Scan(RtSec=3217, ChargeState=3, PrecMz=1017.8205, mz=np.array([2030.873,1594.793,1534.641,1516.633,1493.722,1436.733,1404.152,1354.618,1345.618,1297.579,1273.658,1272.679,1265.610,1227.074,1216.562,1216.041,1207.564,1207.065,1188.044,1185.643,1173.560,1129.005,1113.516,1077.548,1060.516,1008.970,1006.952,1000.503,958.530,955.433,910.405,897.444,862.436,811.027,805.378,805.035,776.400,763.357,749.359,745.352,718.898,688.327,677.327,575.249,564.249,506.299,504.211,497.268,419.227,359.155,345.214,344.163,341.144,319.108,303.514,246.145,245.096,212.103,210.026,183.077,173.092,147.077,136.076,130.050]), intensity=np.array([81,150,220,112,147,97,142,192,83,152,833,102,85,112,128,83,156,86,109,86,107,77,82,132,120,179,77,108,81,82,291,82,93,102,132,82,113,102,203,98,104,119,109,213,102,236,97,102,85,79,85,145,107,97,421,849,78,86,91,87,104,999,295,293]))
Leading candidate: EAGTYAIVC[+57.0215]ETHSDPKDGVPM[+15.9949]VGYLVVQ, 90%
Chemical formula: C133H207N33O45S2; Monoisotopic mass: 3050.4365 Da; Mass error: +1.0 ppm; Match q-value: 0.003; Protein match: Cupredoxin domain-containing protein (KB449_21580, A0ABT6TL42); Residues: 122-149; Precursor neutral mass: 3050.440 Da
Fragment annotation: 147.077 y1 | 246.145 y2 | 136.076 imm(Y) | 130.050 y1-17 | 1534.641 b14 | 575.249 b6-18 | 1297.579 b24(2+) | 344.163 int VPM[+15.9949] | 688.327 b7-18 | 1516.633 b14-18 | 677.327 int PM[+15.9949]VGYL | 341.144 b4-18 | 1173.560 y21(2+) | 173.092 a2 | 564.249 int PM[+15.9949]VGY | 497.268 int PKDGV | 504.211 b5-18 | 183.077 b2-18 | 1265.610 y23(2+) | 345.214 y3 | 1216.041 b23(2+) | 1345.618 b25-17(2+) | 2030.873 b19 | 359.155 b4 | 245.096 int PM[+15.9949] | 1129.005 b21-18(2+) | 1006.952 b19-18(2+)

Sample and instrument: Sample from Cohnella sp. Recorded for this sample: strain: 56 VKM B-36720; genome: JAZDQE000000000; material: culture supernatant (secretome); extract: in-gel tryptic digest. The digesting enzyme was trypsin. Acquired on Q Exactive HF with HCD.